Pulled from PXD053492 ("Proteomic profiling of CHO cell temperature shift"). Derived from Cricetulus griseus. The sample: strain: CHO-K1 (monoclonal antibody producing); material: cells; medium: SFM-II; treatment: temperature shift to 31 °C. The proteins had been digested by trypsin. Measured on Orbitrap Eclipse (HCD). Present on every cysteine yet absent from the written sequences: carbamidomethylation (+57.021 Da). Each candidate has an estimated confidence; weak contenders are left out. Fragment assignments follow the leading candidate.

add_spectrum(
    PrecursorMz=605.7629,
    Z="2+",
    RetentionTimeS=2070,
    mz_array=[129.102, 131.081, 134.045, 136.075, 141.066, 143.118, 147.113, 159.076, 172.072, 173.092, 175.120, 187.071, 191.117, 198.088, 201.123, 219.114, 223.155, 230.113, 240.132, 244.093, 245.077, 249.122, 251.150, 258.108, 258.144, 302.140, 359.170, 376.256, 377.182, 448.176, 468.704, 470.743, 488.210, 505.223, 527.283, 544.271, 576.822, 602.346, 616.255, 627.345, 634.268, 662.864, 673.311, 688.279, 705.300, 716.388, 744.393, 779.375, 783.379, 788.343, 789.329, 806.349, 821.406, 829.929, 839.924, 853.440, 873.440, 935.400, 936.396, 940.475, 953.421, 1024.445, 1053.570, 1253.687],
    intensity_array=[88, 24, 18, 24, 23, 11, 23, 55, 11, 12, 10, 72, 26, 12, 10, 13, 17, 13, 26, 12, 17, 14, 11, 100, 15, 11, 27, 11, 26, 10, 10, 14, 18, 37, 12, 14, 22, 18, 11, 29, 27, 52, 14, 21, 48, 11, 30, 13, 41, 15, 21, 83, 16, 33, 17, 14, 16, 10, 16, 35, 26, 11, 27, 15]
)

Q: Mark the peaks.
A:
* 134.045 = y1 +D
* 505.223 = y4 +KNE
* 634.268 = y5 +E
* 705.300 = y6 +A
* 806.349 = y7 +T
* 953.421 = y8 +F
* 1024.445 = y9 +A
* 187.071 = b2 +AD
* 258.108 = b3 +A
* 245.077 = y2-H2O
* 616.255 = y5-H2O
* 688.279 = y6-NH3
* 788.343 = y7-H2O
* 789.329 = y7-NH3
* 935.400 = y8-H2O
* 936.396 = y8-NH3
* 468.704 = y8-NH3++
* 488.210 = b5-H2O
* 159.076 = a2
* 230.113 = a3
* 173.092 = internal TA
* 191.117 = internal AF-CO
* 219.114 = internal AF
* 240.132 = internal EK-H2O
* 244.093 = internal NE
* 249.122 = internal FT
* 258.144 = internal EK

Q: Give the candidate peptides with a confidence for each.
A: ADAFTAEKNED
Confidence: secure
Apparently also in the isolation window: ASGNYATVISHNPETKK/3 at m/z 606.31, with y1 147.113, y3 376.256, y5 602.346, y6 716.388, y8 940.475, y9 1053.570, y11 1253.687